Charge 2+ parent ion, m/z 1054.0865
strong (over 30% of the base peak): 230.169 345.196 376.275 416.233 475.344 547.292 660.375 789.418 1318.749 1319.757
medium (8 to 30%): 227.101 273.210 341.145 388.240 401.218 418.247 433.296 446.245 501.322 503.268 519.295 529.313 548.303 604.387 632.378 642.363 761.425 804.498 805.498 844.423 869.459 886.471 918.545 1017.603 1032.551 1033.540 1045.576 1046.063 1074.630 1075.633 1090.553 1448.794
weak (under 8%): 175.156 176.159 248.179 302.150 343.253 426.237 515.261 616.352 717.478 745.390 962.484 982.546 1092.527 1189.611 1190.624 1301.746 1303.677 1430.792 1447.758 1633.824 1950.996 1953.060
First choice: (+229.16)-DTTLEPFGVNSLEVK(+229.16) - 0.99
Modified residues: a TMT 6/10/11-plex tag on the N-terminus and a TMT 6/10/11-plex tag on K15
Explained intensity: 68%
Backbone bonds with an ion: 13 of 14
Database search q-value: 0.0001
From protein: Protocadherin Fat 4 (Fat4, Q2PZL6)
Location: 4237-4251
Taxon: Mus musculus
Measured neutral mass: 2106.158 Da
Ion assignments: {"227.10": "int. EP", "230.17": "intact tag", "302.15": "int. PFG", "345.20": "b1+", "376.28": "y1+", "401.22": "int. PFGV", "418.25": "a2+", "446.25": "b2+", "475.34": "y2+", "515.26": "int. PFGVN", "519.30": "a3+", "529.31": "y8-NH3++", "547.29": "b3+", "604.39": "y3+", "632.38": "a4+", "642.36": "b4-H2O+", "660.38": "b4+", "761.43": "a5+", "789.42": "b5+", "804.50": "y5+", "805.50": "y5+ M+1", "886.47": "b6+", "918.55": "y6+", "1017.60": "y7+", "1033.54": "b7+", "1045.58": "p-NH3++", "1074.63": "y8+", "1075.63": "y8+ M+1", "1090.55": "b8+", "1303.68": "b10+", "1318.75": "y10+"}

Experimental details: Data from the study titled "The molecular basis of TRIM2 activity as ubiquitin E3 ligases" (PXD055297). Species in the dataset: Homo sapiens and Mus musculus. Recorded for this sample: method: TMT isobaric labelling, high pH reversed-phase fractionation, nanoLC-MS/MS DDA; fraction: fraction 11. Proteins were proteolysed with trypsin. Fragmentation | HCD.